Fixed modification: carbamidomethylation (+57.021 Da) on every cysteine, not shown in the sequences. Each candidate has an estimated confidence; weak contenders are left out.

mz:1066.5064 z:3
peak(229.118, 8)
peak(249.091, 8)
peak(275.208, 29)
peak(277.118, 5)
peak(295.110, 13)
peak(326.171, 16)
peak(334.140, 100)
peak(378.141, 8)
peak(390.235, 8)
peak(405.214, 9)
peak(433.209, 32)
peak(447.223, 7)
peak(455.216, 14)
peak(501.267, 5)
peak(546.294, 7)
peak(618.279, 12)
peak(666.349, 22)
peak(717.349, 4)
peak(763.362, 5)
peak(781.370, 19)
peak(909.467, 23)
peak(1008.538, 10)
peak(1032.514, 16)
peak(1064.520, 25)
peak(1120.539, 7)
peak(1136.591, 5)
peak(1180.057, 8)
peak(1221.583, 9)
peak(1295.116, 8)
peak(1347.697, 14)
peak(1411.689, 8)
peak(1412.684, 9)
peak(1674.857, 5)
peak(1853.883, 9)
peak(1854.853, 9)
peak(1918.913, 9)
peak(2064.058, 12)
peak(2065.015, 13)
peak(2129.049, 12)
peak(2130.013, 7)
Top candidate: GFEVLFM(+15.99)TEPIDEYVM(+15.99)QQVKDFEDKK
Conf.: 0.90
Other candidates: none found
Calculated mass: 3196.4985 Da
Matched intensity: 79%
Protein: Heat shock protein 83-1 (LMXM_32_0312, E9B3L2)
Location: 487-512
Observed mass: 3196.497 Da
What each peak is:
334.140: b_3
433.209: b_4
275.208: y_2
1064.520: y_17²⁺
909.467: y_7
666.349: y_5
781.370: y_6
326.171: int. PID
1032.514: y_17-CH4SO²⁺
455.216: int. EPID
1347.697: y_11-CH4SO
295.110: int. FM(+15.99)
618.279: int. PIDEY
1008.538: y_8
1412.684: y_11 isotope
1853.883: y_15-CH4SO
405.214: a_4
1411.689: y_11
390.235: y_3
249.091: int. M(+15.99)T
229.118: int. EV
546.294: b_5
277.118: int. FE
1136.591: y_9
763.362: y_6-H2O
501.267: y_4-H2O
717.349: int. PIDEYV

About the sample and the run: Origin (species): Leishmania mexicana MHOM/GT/2001/U1103. The sample: run type: fraction series; time: promastigote stage; material: deflagellated cell bodies; extract: detergent-soluble (1% octylglucoside supernatant); fraction: gel slice 3. Proteolysis: trypsin. Which instrument? Q Exactive.